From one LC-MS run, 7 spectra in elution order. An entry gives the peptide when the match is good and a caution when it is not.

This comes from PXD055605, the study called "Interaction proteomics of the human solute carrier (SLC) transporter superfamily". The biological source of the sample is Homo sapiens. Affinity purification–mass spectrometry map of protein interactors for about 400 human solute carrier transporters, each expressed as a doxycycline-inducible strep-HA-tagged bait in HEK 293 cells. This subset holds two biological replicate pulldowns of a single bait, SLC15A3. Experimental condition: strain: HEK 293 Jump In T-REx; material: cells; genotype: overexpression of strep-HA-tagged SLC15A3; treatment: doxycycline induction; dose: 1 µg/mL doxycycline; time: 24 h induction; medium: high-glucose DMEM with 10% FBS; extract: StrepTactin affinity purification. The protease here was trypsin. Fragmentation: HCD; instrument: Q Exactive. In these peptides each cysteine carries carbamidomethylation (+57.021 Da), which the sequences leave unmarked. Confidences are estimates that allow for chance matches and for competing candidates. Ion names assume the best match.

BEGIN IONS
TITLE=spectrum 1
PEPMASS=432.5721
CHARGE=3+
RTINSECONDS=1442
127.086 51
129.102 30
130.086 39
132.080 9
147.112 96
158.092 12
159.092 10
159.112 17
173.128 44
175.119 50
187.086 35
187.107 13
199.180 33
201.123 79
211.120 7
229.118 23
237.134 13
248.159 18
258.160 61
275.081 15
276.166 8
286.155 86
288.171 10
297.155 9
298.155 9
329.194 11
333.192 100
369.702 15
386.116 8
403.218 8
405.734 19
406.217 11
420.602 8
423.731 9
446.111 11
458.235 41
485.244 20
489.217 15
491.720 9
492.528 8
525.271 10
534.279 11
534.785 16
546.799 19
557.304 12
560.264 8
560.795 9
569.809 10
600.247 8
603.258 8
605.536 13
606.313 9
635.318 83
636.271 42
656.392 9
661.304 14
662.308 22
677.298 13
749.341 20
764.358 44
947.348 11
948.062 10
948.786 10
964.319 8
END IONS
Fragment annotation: y1 +R 175.119 | y4 +PGE 458.235 | y5 +V 557.304 | y7(2+) +PR 405.734 | y9(2+) +EQ 534.279 | b4 485.244 | b6(2+) +PR 369.702 | b10(2+) 560.795 | y1-NH3 158.092 | y2-H2O 286.155 | y9-H2O(2+) 525.271 | b2-NH3 211.120 | a3 329.194 | y9(2+) M+1 534.785
Likeliest peptide: AREQPRVPGER as its M+1 isotope
Match confidence: confident
Intensity explained: 21% | Cleavages seen: 5 of 10 | Species: Homo sapiens | Residues the ladder does not order: A1-R2, E3-Q4, P5-R6, P8-E10

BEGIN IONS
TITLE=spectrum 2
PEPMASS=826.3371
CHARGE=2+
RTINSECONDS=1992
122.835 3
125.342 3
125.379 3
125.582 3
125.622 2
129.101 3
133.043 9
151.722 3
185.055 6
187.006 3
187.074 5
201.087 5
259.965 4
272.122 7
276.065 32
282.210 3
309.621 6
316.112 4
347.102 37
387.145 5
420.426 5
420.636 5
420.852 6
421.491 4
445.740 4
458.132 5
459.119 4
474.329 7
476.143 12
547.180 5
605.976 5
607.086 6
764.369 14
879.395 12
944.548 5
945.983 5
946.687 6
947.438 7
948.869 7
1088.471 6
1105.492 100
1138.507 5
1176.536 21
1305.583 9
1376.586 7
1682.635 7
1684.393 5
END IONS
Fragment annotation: no assignments
Likeliest peptide: no peptide assigned

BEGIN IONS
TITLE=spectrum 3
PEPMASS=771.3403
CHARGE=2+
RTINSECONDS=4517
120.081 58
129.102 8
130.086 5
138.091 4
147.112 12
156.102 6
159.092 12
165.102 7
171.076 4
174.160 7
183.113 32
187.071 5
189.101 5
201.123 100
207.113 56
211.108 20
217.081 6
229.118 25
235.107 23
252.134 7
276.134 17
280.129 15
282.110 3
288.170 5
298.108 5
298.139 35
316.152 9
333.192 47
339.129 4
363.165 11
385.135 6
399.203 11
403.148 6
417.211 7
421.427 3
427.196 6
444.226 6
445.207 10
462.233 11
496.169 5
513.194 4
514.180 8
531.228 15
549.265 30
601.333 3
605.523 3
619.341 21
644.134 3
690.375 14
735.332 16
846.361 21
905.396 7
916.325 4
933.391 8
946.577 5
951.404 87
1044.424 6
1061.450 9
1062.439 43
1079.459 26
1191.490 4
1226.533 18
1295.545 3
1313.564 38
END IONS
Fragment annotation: y1 +K 147.112 | y2 +W 333.192 | y3 +E 462.233 | y4 +S 549.265 | y6 +GE 735.332 | y8 +ST[Formyl] 951.404 | y9 +Q 1079.459 | y10 +F 1226.533 | y11 +S 1313.564 | b2 +EV 229.118 | b3 +S 316.152 | y1-H2O 129.102 | y1-NH3 130.086 | y3-H2O 444.226 | y8-H2O 933.391 | y9-H2O 1061.450 | y9-H2O(2+) 531.228 | y11-H2O 1295.545 | b2-H2O 211.108 | b3-H2O 298.139 | b4-H2O 445.207 | b8-H2O 846.361 | b10-H2O 1062.439 | b11-H2O 1191.490 | a2 201.123 | T[Formyl]G internal 187.071 | SF-CO internal 207.113 | ST[Formyl] internal 217.081 | SF internal 235.107 | FQ internal 276.134 | SFQ internal 363.165 | ST[Formyl]GE internal 403.148 | imm. F 120.081 | imm. W 159.092
Likeliest peptide: EVSFQST[Formyl]GESEWK
Match confidence: possible
Not ruled out: EVSFQS[Formyl]TGESEWK [unlikely]
The doubt is over which residue is modified.
Species: Homo sapiens

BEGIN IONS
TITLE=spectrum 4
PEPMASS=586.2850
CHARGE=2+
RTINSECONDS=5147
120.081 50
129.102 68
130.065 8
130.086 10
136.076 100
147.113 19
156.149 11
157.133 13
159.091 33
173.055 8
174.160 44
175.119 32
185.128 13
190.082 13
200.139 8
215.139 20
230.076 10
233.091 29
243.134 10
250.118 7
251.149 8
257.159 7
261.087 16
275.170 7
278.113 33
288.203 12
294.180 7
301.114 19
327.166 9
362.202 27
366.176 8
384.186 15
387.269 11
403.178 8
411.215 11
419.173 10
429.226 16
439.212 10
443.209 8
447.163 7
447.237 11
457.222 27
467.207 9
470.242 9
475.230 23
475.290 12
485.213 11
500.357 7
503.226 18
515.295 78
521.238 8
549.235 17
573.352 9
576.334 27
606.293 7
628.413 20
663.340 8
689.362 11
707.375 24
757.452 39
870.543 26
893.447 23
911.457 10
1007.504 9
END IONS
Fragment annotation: y1 +K 147.113 | y2 +Q 275.170 | y3 +S 362.202 | y4 +L 475.290 | y5 +T 576.334 | y6 +M 707.375 | y7 +W 893.447 | y7(2+) 447.237 | y8 +N 1007.504 | b2 +YN 278.113 | y1-H2O 129.102 | y1-NH3 130.086 | y2-H2O 257.159 | y6-H2O 689.362 | b2-NH3 261.087 | b3-NH3 447.163 | a2 250.118 | WMT internal 419.173 | imm. Y 136.076 | imm. W 159.091
Likeliest peptide: YNWMTLSQK as its M+1 isotope
Match confidence: confident
Intensity explained: 39% | Cleavages seen: 8 of 8 | Species: Homo sapiens | Residues the ladder does not order: none

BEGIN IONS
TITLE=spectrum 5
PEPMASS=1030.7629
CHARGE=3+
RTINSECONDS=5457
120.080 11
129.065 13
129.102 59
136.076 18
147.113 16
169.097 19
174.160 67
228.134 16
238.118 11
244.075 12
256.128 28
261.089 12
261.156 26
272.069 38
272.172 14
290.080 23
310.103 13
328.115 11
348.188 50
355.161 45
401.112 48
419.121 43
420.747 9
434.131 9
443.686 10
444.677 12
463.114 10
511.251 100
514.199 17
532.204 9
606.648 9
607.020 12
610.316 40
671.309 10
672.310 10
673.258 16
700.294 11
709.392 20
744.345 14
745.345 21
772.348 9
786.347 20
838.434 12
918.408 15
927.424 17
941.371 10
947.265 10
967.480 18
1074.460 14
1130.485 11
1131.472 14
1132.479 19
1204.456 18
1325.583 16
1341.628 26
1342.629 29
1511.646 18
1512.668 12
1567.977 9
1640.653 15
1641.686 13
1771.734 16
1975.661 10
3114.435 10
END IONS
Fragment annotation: y1 +K 147.113 | y2 +N 261.156 | y3 +S 348.188 | y4 +Y 511.251 | y4(2+) 256.128 | y5 +V 610.316 | y6 +V 709.392 | y7 +E 838.434 | y8 +E 967.480 | y11 +DNE 1325.583 | y13 +GE 1511.646 | y15 +ME 1771.734 | b2 +EC 290.080 | b3 +E 419.121 | b4 +L 532.204 | b6 +PA 700.294 | b11 1204.456 | y1-H2O 129.102 | b2-H2O 272.069 | b3-H2O 401.112 | b4-H2O 514.199 | PA internal 169.097 | ME internal 261.089 | PAAD internal 355.161 | ADSC internal 434.131 | imm. Y 136.076
Likeliest peptide: ECELPAADSCAIMEGEDNEEEVVYSNK as its M+2 isotope
Match confidence: confident
Intensity explained: 56% | Cleavages seen: 16 of 26 | Species: Homo sapiens | Residues the ladder does not order: E1-C2, P5-A6, A7-A11, M13-E14, G15-E16, D17-E19

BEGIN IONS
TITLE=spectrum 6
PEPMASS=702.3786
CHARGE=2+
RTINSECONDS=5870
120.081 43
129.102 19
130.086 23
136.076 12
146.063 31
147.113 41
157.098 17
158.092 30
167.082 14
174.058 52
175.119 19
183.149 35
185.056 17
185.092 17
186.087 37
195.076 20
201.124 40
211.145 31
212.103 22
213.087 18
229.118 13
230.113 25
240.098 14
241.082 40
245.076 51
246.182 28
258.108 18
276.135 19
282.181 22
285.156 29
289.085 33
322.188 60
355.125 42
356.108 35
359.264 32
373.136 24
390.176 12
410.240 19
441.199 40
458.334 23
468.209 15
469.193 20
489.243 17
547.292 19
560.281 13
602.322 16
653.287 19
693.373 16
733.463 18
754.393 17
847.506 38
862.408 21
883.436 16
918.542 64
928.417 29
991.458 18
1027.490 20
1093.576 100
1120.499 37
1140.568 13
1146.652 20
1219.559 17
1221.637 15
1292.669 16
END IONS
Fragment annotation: y1 +K 147.113 | y2 +V 246.182 | y3 +L 359.264 | y4 +V 458.334 | y6 +FQ 733.463 | y7 +N 847.506 | y8 +A 918.542 | y10 +DI 1146.652 | b2 +QE 258.108 | b3 +D 373.136 | y1-H2O 129.102 | y1-NH3 130.086 | b2-H2O 240.098 | b2-NH3 241.082 | b3-H2O 355.125 | b3-NH3 356.108 | b4-H2O 468.209 | b4-NH3 469.193 | b6-H2O 653.287 | b8-H2O 928.417 | b9-H2O 1027.490 | b10-H2O 1140.568 | a2 230.113 | prec-H2O(2+) 693.373 | NFQ internal 390.176 | NFQV internal 489.243 | imm. F 120.081
Likeliest peptide: QEDIANFQVLVK
Match confidence: confident
Intensity explained: 41% | Cleavages seen: 9 of 11 | Species: Homo sapiens | Residues the ladder does not order: Q1-E2, F7-Q8

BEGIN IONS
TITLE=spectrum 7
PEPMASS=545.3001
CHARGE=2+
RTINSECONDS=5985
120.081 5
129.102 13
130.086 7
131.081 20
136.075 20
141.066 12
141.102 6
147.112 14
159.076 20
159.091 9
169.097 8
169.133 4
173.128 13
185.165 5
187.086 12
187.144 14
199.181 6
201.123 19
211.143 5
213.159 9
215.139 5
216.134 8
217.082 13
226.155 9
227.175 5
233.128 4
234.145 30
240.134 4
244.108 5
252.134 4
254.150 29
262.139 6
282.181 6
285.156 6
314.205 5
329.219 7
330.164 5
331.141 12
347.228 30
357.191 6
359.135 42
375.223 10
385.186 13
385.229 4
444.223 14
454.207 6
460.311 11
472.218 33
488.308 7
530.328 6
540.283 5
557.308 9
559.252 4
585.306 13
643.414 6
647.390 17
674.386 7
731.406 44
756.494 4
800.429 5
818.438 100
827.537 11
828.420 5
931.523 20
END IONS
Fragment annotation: no assignments
Likeliest peptide: unknown